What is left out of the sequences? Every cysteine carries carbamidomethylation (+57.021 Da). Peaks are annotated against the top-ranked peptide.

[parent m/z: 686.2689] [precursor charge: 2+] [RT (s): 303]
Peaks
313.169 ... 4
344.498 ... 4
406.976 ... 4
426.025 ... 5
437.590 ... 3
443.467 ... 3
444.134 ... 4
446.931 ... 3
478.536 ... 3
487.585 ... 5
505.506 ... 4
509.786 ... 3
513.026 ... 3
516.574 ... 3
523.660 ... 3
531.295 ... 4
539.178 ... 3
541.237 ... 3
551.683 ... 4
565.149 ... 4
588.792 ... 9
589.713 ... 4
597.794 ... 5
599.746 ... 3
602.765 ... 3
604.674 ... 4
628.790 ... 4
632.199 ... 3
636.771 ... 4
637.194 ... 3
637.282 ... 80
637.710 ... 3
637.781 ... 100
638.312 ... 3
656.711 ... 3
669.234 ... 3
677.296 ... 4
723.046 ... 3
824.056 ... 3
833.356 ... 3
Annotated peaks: 539.178 (b4), 602.765 (y10^2), 637.282 (precursor-H3PO4^2), 637.781 (precursor-H3PO4^2+i), 833.356 (y7)
Sequence: S[+79.9663]KNEPEDTEDK
Posterior probability: 0.60
Other possibilities: none in contention
Precursor neutral mass: 1370.523 Da

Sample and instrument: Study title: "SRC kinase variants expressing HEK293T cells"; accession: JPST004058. Species: Homo sapiens. Enzyme used for proteolysis: trypsin.